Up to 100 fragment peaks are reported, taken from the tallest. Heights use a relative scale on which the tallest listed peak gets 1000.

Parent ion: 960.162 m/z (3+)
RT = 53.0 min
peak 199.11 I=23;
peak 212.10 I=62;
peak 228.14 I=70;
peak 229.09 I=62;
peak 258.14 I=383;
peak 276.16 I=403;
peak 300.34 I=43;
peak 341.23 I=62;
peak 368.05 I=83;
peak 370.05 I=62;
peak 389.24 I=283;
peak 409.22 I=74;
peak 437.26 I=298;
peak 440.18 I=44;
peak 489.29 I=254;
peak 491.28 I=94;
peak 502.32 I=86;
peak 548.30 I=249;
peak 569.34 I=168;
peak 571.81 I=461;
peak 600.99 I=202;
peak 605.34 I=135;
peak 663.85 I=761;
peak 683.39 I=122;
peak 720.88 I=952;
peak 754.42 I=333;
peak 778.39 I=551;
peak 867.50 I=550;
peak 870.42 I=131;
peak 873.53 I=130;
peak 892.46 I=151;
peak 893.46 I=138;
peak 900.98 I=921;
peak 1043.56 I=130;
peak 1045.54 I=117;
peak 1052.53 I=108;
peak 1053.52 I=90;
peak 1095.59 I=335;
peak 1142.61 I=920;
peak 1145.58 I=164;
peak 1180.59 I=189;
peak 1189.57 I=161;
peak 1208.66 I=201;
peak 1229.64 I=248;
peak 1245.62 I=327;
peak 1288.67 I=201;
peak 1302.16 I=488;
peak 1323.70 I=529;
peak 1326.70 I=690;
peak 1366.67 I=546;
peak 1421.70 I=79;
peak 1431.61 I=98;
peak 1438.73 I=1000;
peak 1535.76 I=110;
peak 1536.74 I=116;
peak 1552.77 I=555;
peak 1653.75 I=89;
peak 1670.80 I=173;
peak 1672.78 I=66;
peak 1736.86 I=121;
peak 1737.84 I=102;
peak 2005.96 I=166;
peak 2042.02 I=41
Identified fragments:
y2	276.16
y3	389.24
y4	502.32
y7(2+)	437.26
y10	1142.61
y10(2+)	571.81
y11	1229.64
y12	1326.70
y12(2+)	663.85
y13(2+)	720.88
y14(2+)	778.39
y15	1670.80
b3	341.23
b5	569.34
b6	683.39
b7	754.42
b8	867.50
b9(2+)	491.28
b10	1095.59
b10(2+)	548.30
b12	1323.70
b13	1438.73
b14	1552.77
b16	1736.86
b19	2005.96
b23(2+)	1245.62
b24(2+)	1302.16
b25(2+)	1366.67
y2-H2O	258.14
b13-NH3	1421.70
b14-NH3	1535.76
internal NP	212.10
internal LN	228.14
internal NN	229.09
Peptide call: LARVENALNNLDDNPSPGDRQSLLEK
Probability correct: 99%
PTMs: none
Formula: C120H200N38O44
Calculated mass: 2877.4581 Da
Explained intensity: 74%
Bond coverage: 18 of 25
Taxon: Mus musculus
Order not fixed by the main ion series: L1-R3, V4-E5, P17-D19, R20-S22

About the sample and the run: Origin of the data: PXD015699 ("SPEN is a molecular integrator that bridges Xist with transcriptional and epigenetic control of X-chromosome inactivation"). The biological source of the sample is Mus musculus. Recorded for this sample: material: nuclear extract; extract: GFP-trap immunoprecipitate. Protein digestion was performed with trypsin. Mass spectrometer: Q Exactive HF-X. Fragmentation method: HCD.